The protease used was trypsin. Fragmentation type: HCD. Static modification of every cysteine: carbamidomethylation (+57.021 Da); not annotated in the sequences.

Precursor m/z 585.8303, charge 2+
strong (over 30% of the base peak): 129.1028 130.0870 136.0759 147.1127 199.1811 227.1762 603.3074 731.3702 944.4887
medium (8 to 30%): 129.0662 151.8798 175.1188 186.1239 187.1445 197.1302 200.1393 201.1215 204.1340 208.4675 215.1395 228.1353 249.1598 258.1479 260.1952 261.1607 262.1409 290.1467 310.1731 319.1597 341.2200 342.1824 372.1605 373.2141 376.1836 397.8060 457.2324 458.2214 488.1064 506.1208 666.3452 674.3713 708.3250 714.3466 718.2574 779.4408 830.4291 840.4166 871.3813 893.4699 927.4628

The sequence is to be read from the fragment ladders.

Neutral precursor mass: 1169.646 Da, from m/z 585.8303 at charge 2+.

From a start of water plus a proton (19.018), the y ions read from the C-terminal end:
y1 147.1127: +128.0949 = K
y2 262.1409: +115.0282 = D
y3 376.1836: +114.0427 = N
y5 603.3074: +227.1238 = maybe A + R, or L/I + N, or Q + V; order not shown
y6 731.3702: +128.0628 = Q
y7 830.4291: +99.0589 = V
y8 944.4887: +114.0596 = N
MH+ exceeds the last y ion by 226.16, corresponding to a mass that would fit L/I + L/I

b ladder from the N-terminus, baseline proton = 1.007:
b2 227.1762: +226.1689 = a mass that would fit L/I + L/I
b3 341.2200: +114.0438 = N

Combined: (226.1689 Da)NVQ(227.1238 Da)NDK. These steps give only the mass of each gap.

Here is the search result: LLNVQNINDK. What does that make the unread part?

226.1689 Da is LL, whose residues add up to 226.168.
227.1238 Da is NI, whose residues add up to 227.127.
The peptide's calculated mass is 1169.640 Da.

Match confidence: 0.99
Peak assignments:
147.1127 → y1
262.1409 → y2
376.1836 → y3
603.3074 → y5
731.3702 → y6
830.4291 → y7
944.4887 → y8
227.1762 → b2
341.2200 → b3
129.1028 → y1-H2O
130.0870 → y1-NH3
714.3466 → y6-NH3
927.4628 → y8-NH3
199.1811 → a2
200.1393 → internal LN-CO
228.1353 → internal LN